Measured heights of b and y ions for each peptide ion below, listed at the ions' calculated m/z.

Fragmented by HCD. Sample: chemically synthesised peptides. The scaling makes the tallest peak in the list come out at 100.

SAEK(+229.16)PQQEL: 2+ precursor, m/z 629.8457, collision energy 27
- 132.102 | 5 (y1)
- 159.076 | 5 (b2)
- 261.145 | 6 (y2)
- 371.718 | 4 (b5++)
- 389.203 | 10 (y3)
- 435.748 | 5 (b6++)
- 486.290 | 11 (y6++)
- 499.777 | 26 (b7++)
- 564.298 | 55 (b8++)
- 614.314 | 62 (y5)
- 645.377 | 100 (b4)
- 870.488 | 14 (b6)
- 971.572 | 5 (y6)
- 998.547 | 5 (b7)

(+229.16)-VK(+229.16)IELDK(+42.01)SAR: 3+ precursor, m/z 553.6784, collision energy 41
- 175.119 | 60 (y1)
- 246.156 | 5 (y2)
- 329.239 | 23 (b1)
- 333.188 | 9 (y3)
- 343.752 | 27 (b2++)
- 400.294 | 12 (b3++)
- 464.815 | 39 (b4++)
- 487.269 | 2 (y8++)
- 503.294 | 100 (y4)
- 521.357 | 9 (b5++)
- 578.871 | 71 (b6++)
- 663.924 | 12 (b7++)
- 665.898 | 14 (y9++)
- 686.497 | 3 (b2)
- 707.440 | 8 (b8++)
- 731.405 | 19 (y6)
- 742.958 | 11 (b9++)
- 860.447 | 17 (y7)
- 928.623 | 5 (b4)
- 973.531 | 10 (y8)
- 1156.734 | 3 (b6)
- 1330.789 | 3 (y9)

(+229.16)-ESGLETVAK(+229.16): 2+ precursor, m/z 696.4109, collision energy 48
- 359.213 | 100 (b1)
- 376.276 | 69 (y1)
- 446.245 | 47 (b2)
- 447.313 | 67 (y2)
- 503.266 | 81 (b3)
- 546.381 | 18 (y3)
- 616.350 | 43 (b4)
- 647.429 | 17 (y4)
- 745.393 | 62 (b5)
- 776.472 | 7 (y5)
- 846.441 | 31 (b6)
- 889.556 | 1 (y6)
- 945.509 | 8 (b7)
- 1016.546 | 3 (b8)
- 1033.609 | 3 (y8)

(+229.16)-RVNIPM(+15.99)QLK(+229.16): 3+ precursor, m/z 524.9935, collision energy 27
- 300.195 | 18 (b3++)
- 356.737 | 36 (b4++)
- 376.276 | 64 (y1)
- 405.263 | 18 (b5++)
- 431.257 | 100 (y5++)
- 478.781 | 27 (b6++)
- 489.360 | 45 (y2)
- 542.810 | 18 (b7++)
- 599.352 | 18 (b8++)
- 617.418 | 27 (y3)
- 712.467 | 18 (b4)
- 861.507 | 9 (y5)

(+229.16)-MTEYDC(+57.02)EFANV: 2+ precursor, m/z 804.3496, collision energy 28
- 118.086 | 2 (y1)
- 232.129 | 28 (y2)
- 303.166 | 9 (y3)
- 361.211 | 4 (b1)
- 450.235 | 4 (y4)
- 591.301 | 17 (b3)
- 754.364 | 22 (b4)
- 869.391 | 41 (b5)
- 1029.422 | 21 (b6)
- 1158.464 | 100 (b7)
- 1305.533 | 34 (b8)
- 1376.570 | 29 (b9)

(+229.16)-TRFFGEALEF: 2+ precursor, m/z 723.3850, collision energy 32
- 166.086 | 13 (y1)
- 295.129 | 3 (y2)
- 331.218 | 1 (b1)
- 408.213 | 1 (y3)
- 419.742 | 2 (b5++)
- 484.264 | 31 (b6++)
- 487.319 | 2 (b2)
- 519.782 | 41 (b7++)
- 576.324 | 50 (b8++)
- 634.387 | 2 (b3)
- 640.845 | 100 (b9++)
- 781.456 | 2 (b4)
- 838.477 | 2 (b5)
- 967.520 | 20 (b6)
- 1038.557 | 27 (b7)
- 1115.552 | 2 (y9)
- 1151.641 | 17 (b8)
- 1280.684 | 8 (b9)